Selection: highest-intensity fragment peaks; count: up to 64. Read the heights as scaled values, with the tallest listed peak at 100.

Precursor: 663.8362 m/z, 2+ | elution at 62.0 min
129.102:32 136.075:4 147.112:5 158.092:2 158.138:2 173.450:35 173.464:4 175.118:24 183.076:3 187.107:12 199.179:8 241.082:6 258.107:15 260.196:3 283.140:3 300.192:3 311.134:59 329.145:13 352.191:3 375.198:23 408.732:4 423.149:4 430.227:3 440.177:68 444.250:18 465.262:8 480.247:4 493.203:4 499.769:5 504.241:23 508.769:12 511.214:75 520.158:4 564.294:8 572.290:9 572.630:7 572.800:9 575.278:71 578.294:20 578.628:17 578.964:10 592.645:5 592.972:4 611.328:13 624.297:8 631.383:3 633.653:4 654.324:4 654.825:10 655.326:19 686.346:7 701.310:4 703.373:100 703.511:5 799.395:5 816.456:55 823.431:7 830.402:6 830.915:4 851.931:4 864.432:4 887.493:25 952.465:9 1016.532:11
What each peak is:
  175.118 y1+ +R
  375.198 y3+ +AE
  504.241 y4+ +E
  575.278 y5+ +A
  703.373 y6+ +K
  352.191 y6++
  816.456 y7+ +I
  408.732 y7++
  887.493 y8+ +A
  444.250 y8++
  1016.532 y9+ +E
  508.769 y9++
  572.800 y10++ +Q
  183.076 b2+ +(pyro)-QA
  311.134 b3+ +Q
  440.177 b4+ +E
  511.214 b5+ +A
  624.297 b6+ +I
  823.431 b8+ +KA
  952.465 b9+ +E
  158.092 y1-NH3+
  686.346 y6-NH3+
  499.769 y9-H2O++
  423.149 b4-NH3+
  493.203 b5-H2O+
  283.140 a3+
  654.825 p-H2O++
  655.326 p-NH3++
  258.107 int QE
  329.145 int AQE
Shortlist:
1. (pyro)-QAQEAIKAEAER: high, 99%
Monoisotopic mass: 1325.6575 Da | Precursor error: +0.2 ppm | Intensity explained: 72% | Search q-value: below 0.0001 | Precursor neutral mass: 1325.658 Da | Stretches of unproven order: Q1-A2, A10-E11

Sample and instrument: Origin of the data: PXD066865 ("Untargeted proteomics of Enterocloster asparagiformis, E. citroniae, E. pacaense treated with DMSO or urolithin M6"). Sample details: material: cell lysate; treatment: vehicle (DMSO); time: 4 h. The proteins underwent trypsin digestion. Source instrument: Orbitrap Fusion.